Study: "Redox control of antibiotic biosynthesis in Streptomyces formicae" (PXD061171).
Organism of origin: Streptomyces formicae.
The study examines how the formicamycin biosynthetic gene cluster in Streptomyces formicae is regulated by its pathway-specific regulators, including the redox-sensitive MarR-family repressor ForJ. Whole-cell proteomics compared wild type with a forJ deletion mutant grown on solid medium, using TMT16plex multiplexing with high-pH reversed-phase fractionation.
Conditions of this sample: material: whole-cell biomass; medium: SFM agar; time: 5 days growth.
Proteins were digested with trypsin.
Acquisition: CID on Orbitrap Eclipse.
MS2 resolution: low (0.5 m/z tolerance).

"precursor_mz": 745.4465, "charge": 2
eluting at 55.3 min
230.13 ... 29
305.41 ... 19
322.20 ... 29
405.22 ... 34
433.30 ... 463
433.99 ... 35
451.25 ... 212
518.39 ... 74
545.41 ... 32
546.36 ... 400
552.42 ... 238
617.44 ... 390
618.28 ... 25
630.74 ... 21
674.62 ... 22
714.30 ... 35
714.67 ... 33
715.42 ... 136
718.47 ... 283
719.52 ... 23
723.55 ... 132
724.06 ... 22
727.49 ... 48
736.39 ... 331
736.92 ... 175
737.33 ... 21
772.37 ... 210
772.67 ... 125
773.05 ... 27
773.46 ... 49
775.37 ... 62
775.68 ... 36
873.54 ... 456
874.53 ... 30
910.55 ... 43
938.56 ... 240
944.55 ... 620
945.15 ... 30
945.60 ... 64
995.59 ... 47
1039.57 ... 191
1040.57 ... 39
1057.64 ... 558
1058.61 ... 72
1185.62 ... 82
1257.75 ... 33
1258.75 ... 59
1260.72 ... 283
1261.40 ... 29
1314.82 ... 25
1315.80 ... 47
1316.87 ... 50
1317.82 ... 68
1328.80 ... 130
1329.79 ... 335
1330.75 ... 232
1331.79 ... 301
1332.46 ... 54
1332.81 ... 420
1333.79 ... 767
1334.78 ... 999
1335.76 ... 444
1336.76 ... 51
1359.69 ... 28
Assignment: [+304.2071]-QIATGYTK[+304.2071]
Chance of being right: 99%
Theoretical neutral mass: 1488.8797 Da | Mass error: -0.9 ppm | Matched intensity: 48% | Bond coverage: 7 of 7 | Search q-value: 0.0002 | Protein's organism: Streptomyces formicae | Precursor neutral mass: 1488.878 Da
Peak identities:
  944.55 y6
  1057.64 y7
  433.30 b1
  873.54 y5
  546.36 b2
  617.44 b3
  736.39 prec-H2O^2+
  718.47 b4
  938.56 b6
  552.42 y2
  451.25 y1
  772.37 y4
  1039.57 b7
  715.42 y3
  518.39 a2
  1058.61 y7 iso1
  775.37 b5
  910.55 a6
  405.22 a1
  874.53 y5 iso1
  618.28 b3 iso1
  719.52 b4 iso1